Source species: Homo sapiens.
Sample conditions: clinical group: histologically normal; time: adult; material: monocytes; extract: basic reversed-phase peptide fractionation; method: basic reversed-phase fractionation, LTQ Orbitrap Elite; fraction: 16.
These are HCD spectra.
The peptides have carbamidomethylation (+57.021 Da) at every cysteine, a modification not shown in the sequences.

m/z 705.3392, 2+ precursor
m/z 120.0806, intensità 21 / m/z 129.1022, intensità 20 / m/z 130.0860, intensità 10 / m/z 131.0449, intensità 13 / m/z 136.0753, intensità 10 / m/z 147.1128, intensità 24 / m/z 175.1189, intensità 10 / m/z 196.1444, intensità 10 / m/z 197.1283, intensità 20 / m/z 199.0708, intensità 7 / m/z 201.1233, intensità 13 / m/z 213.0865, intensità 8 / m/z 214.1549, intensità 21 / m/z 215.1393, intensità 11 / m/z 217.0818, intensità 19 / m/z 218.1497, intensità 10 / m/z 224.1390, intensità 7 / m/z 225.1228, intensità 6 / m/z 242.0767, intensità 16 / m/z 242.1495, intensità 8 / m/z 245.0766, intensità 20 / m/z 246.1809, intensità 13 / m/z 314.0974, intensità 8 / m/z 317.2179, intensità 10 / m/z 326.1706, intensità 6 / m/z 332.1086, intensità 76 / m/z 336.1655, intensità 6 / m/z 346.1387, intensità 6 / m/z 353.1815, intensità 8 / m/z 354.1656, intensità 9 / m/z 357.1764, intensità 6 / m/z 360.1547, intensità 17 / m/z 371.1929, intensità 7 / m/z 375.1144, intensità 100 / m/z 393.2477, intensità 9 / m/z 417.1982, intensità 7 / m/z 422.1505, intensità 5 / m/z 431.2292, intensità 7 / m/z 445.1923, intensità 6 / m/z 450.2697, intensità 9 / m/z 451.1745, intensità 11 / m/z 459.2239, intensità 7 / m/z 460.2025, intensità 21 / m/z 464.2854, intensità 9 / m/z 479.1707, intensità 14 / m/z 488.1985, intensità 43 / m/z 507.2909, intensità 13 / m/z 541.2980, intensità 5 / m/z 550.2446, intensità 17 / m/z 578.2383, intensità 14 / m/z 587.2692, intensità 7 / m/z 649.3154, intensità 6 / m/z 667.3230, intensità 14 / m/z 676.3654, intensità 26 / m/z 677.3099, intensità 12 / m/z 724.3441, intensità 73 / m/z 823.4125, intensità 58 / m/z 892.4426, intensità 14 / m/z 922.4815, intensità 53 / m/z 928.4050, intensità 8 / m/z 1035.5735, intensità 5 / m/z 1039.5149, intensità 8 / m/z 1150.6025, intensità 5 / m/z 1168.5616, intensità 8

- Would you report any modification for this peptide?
  Yes: carbamylation on the N-terminus.

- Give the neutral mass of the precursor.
  The neutral mass is 1408.664 Da, from (m/z − 1.00728) × 2.

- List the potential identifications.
  [Carbamyl]-SEDIVVGCGGFVK (high, 99%)

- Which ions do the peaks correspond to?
  120.0806  F immonium
129.1022  y1-18
130.0860  y1-17
131.0449  b1
147.1128  y1
217.0818  int(ED-28)
242.0767  b2-18
245.0766  int(ED)
246.1809  y2
354.1656  y7-17(2+)
375.1144  b3
393.2477  y3
422.1505  int(CGGF)
450.2697  y4
460.2025  a4
488.1985  b4
507.2909  y5
587.2692  b5
667.3230  y6
724.3441  y7
823.4125  y8
922.4815  y9
1035.5735  y10

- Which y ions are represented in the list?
  y1, y2, y3, y4, y5, y6, y7, y8, y9 and y10.

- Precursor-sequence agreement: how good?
  From the calculated m/z, 705.3401, an error of -1.3 ppm follows.